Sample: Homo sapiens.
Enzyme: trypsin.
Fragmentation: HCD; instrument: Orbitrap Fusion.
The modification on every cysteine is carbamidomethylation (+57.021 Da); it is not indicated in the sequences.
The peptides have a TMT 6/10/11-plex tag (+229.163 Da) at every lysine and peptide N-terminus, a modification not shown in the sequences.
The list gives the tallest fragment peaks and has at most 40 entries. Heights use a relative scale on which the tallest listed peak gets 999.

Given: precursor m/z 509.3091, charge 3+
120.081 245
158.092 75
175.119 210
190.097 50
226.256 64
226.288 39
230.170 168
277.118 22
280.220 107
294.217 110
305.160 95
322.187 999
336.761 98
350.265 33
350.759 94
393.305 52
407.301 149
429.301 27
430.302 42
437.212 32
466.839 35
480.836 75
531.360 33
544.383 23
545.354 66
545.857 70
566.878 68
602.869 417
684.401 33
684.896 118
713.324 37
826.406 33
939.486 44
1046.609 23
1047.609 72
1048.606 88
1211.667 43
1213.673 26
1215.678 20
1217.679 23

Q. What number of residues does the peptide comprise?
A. It contains 8 residues.

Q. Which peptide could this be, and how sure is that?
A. KILFEDFR (prob. 0.99)

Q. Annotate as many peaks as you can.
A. immonium F at 120.081; y1-NH3 at 158.092; y1 at 175.119; cleaved tag at 230.170; int. FE at 277.118; b1²⁺ at 294.217; y2-NH3 at 305.160; y2 at 322.187; b2²⁺ at 350.759; b3²⁺ at 407.301; y3 at 437.212; b4²⁺ at 480.836; b5²⁺ at 545.354; b5²⁺ iso1 at 545.857; b6²⁺ at 602.869; y5 at 713.324; y6 at 826.406; y7 at 939.486